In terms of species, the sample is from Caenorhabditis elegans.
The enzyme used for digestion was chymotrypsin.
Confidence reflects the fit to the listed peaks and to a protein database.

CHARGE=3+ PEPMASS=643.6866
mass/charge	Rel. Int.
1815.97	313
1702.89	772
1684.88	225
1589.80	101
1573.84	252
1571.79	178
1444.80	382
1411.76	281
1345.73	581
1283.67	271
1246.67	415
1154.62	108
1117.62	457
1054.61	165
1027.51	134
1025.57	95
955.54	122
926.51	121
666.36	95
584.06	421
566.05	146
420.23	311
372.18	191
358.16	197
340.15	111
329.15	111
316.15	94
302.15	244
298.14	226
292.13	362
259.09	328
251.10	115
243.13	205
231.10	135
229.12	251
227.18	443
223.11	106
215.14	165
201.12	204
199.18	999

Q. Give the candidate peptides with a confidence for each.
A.
* ILEEVVEGLRDQKKC(+57.02)L (99%)

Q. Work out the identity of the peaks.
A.
ion	m/z
a2	199.18
y14	1702.89
y11	1345.73
y9	1117.62
b2	227.18
y10	1246.67
y12	1444.80
y2	292.13
int. EE	259.09
y15	1815.97
y3	420.23
y13	1573.84
int. EV	229.12
y14-H2O	1684.88
int. LE	243.13
int. EV-CO	201.12
int. EEV	358.16
int. LEE	372.18
int. LE-CO	215.14
int. EE-CO	231.10
int. EEV-H2O	340.15

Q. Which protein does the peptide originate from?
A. Synaptonemal complex protein 4 (syp-4, Q9N5K3), residues 180 to 195.

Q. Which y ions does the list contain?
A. y2, y3, y9, y10, y11, y12, y13, y14 and y15.

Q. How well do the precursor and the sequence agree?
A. With a calculated m/z of 643.6873, the error comes to -1.1 ppm.